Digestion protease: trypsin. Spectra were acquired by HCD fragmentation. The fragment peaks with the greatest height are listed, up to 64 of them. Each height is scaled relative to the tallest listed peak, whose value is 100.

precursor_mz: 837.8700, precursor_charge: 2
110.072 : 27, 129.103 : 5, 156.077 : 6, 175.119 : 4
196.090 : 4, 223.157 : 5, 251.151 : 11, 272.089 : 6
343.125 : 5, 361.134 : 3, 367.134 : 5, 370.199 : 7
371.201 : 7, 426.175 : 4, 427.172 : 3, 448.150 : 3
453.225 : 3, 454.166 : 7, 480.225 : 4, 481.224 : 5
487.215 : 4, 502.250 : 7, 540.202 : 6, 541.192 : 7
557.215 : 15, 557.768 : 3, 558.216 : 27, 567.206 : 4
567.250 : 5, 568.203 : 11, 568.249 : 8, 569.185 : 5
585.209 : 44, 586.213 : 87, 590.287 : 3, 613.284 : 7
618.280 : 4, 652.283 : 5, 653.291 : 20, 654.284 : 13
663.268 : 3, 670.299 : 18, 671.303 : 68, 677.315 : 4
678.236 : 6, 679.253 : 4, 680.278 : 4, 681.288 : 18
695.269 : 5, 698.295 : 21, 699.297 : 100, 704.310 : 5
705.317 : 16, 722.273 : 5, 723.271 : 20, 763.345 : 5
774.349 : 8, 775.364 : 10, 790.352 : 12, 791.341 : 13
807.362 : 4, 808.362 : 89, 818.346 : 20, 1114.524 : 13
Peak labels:
  502.25 y4
  1114.52 y9
  557.77 y9++
  361.13 b4
  129.10 y1-H2O
  613.28 y5-H2O
  272.09 b3-H2O
  343.13 b4-H2O
Putative peptide: DSSAAEPEEKEPEEK
Certainty: weak
Precursor neutral mass: 1673.725 Da